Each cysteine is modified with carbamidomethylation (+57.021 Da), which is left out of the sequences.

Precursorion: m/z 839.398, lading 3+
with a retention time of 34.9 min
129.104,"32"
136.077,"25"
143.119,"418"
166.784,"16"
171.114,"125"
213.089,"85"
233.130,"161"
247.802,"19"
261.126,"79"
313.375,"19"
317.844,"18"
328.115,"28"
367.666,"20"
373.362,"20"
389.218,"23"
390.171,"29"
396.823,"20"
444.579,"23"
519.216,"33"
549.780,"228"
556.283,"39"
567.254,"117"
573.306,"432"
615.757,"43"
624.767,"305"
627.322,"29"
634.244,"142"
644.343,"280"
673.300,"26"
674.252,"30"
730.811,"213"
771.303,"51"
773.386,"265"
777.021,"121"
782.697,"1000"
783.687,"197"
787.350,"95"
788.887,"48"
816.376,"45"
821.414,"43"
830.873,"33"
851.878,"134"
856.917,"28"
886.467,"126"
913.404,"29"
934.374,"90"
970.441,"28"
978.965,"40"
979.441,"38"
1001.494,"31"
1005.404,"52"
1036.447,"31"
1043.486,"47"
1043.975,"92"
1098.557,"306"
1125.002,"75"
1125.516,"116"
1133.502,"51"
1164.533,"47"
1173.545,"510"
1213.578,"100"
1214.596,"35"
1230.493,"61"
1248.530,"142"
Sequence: AVPYEEDHYAKDPDIEAPSNQK (confidence 99%)
Cleavages seen: 13 of 21
Species: Homo sapiens
Observed mass: 2515.172 Da
Order not fixed by the main ion series: A1-V2, E6-D7, H8-K11, P18-S19, N20-K22
Fragment annotation:
mz,ion
782.697,y20 3+
1173.545,y20 2+
573.306,y5
143.119,a2
1098.557,y10
644.343,y6
773.386,y7
549.780,y10 2+
233.130,PY-CO internal
634.244,PYEED internal
886.467,y8
171.114,b2
1213.578,y11
213.089,DP internal
261.126,PY internal
1125.002,y19 2+
771.303,PYEEDH internal
1043.486,y18 2+
1164.533,y20-H2O 2+
978.965,y17 2+
556.283,y5-NH3
519.216,PYEE internal
129.104,y1-H2O
1001.494,y9
627.322,y6-NH3
390.171,PYE internal
970.441,y17-NH3 2+
328.115,DPD internal
856.917,y15 2+
136.077,imm(Y)
389.218,y3

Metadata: Organism: Homo sapiens. Fragmented by HCD.